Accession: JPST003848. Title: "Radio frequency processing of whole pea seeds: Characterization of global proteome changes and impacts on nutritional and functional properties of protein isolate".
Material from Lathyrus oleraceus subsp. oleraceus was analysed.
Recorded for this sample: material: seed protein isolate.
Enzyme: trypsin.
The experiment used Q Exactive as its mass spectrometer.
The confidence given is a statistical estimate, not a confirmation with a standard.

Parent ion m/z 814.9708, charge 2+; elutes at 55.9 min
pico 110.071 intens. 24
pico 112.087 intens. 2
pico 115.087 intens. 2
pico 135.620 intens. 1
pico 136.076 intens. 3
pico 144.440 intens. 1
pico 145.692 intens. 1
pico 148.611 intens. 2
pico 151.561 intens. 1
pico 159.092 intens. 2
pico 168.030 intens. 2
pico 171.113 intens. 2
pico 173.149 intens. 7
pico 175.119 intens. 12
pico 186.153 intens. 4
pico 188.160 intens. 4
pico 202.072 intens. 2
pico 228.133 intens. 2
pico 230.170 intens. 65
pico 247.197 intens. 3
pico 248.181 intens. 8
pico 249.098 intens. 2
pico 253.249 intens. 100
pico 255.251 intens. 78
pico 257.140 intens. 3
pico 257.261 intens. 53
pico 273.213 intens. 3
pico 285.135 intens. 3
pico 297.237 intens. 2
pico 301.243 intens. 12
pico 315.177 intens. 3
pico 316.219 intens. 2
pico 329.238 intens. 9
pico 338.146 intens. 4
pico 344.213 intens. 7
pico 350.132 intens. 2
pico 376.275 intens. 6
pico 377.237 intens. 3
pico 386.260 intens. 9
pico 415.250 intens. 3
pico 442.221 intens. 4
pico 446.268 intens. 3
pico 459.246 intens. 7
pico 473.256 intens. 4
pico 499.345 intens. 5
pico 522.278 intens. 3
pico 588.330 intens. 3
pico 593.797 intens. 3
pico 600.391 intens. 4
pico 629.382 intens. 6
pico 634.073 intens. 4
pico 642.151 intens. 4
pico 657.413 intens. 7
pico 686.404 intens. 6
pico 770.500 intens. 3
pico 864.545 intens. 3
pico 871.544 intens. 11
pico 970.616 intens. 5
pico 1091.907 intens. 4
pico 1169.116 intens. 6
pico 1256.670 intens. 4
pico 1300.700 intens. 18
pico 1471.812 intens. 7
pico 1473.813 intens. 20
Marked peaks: tag ion at 230.170, immonium H at 110.071, y12 at 1300.700, a1 at 301.243, y1 at 175.119, b7 at 871.544, b2 at 386.260, b1 at 329.238, b5 at 657.413, y3 at 459.246, b8 at 970.616, b3 at 499.345, y3-17 at 442.221, b4 at 600.391, int AEH at 338.146, b6 at 770.500, immonium R-17 at 112.087
Sequence: [TMT6plex]-VGLTGLTVAEHFR - very high
Elemental formula: C71[13C]4H122N19[15N]O20
Share of listed intensity explained: 34%
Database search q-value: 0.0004
Measured neutral mass: 1627.927 Da
Order taken from the database: A9-E10, H11-F12